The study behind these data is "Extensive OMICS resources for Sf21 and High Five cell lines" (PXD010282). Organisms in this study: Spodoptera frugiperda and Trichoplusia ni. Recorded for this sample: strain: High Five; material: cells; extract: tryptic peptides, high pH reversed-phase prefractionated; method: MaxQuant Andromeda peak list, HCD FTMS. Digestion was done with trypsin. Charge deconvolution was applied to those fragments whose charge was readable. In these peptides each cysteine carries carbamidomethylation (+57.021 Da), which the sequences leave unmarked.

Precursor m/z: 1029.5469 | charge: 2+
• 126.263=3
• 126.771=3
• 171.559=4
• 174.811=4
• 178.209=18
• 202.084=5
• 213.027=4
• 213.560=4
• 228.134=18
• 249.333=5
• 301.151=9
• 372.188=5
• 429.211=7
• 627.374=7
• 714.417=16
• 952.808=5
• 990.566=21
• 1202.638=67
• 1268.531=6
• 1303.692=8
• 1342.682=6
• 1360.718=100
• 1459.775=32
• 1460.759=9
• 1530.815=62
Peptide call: VQSNVAVGTPDYISPEILR (prob. 99%)
Elemental formula: C91H148N24O30
Monoisotopic mass: 2057.0793 Da
Precursor error: -0.0 ppm
Intensity explained: 85%
Bonds covered: 10 of 18
Observed mass: 2057.079 Da
Annotated peaks: int. SN at 202.08, b2+ at 228.13, int. SNV at 301.15, int. SNVA at 372.19, b4+ at 429.21, y5+ at 627.37, y6+ at 714.42, y8+ at 990.57, y10+ at 1202.64, y11+ at 1303.69, y12-H2O+ at 1342.68, y12+ at 1360.72, y13+ at 1459.78, y14+ at 1530.82